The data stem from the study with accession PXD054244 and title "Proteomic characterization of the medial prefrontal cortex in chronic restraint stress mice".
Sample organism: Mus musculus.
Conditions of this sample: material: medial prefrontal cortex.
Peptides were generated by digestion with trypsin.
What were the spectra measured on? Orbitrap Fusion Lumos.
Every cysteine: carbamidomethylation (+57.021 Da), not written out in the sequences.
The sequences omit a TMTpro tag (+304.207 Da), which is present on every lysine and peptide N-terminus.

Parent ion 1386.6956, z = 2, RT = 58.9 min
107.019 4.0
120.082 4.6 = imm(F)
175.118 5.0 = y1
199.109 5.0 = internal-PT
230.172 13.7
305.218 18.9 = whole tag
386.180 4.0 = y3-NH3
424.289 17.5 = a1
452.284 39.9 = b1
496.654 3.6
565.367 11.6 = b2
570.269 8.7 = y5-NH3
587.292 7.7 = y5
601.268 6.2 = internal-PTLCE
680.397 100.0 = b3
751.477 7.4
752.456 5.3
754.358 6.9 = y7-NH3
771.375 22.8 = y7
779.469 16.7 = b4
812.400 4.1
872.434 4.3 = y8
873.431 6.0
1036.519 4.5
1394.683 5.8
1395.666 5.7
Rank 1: FIDVPTLCEMLNYTPSPSNNR, 90%
Modifications: only the fixed ones; Molecular formula: C115[13C]7H191N29[15N]2O38S2; Theoretical neutral mass: 2771.3583 Da; Precursor error: +6.6 ppm; Bonds covered: 8 of 20; Source protein: Mannose-6-phosphate isomerase (Mpi, Q924M7); Protein positions: 302-322; Species: Mus musculus; Measured neutral mass: 2771.377 Da